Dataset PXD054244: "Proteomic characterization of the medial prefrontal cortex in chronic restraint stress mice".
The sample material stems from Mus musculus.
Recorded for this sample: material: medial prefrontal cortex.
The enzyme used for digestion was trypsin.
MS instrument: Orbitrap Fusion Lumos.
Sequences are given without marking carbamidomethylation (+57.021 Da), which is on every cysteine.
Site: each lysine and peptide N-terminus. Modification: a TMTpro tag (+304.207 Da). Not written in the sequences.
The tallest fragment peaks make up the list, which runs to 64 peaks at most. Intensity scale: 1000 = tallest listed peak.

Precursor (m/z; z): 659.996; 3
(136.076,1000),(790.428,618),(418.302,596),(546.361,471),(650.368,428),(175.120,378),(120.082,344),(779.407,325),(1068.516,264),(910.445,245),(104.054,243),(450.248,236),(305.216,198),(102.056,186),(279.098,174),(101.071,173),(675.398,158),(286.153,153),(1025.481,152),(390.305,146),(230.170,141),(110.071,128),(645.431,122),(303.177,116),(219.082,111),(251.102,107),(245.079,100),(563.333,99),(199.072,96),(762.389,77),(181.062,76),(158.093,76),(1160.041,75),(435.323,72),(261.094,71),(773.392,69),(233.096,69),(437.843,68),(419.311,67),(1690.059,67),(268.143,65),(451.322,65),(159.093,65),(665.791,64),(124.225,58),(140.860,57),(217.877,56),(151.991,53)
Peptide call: LQEDYDMESLFQR
Probability: 0.99
Could also be: -
Formula: C80[13C]7H133N19[15N]2O29S; Theoretical neutral mass: 1976.9474 Da; Matched intensity: 81%; Protein match: Leukocyte elastase inhibitor (Serpinb9, O08797); Species: Mus musculus; Stretches of unproven order: none
Assigned peaks:
101.071,Q immonium
102.056,E immonium
104.054,M immonium
120.082,F immonium
136.076,Y immonium
158.093,y1-NH3
175.120,y1
245.079,ED internal
251.102,DY-CO internal
279.098,DY internal
286.153,y2-NH3
303.177,y2
305.216,intact tag
390.305,a1
418.302,b1
450.248,y3
546.361,b2
563.333,y4
650.368,y5
675.398,b3
762.389,y6-NH3
773.392,b4-NH3
779.407,y6
790.428,b4
910.445,y7
1025.481,y8
1068.516,b6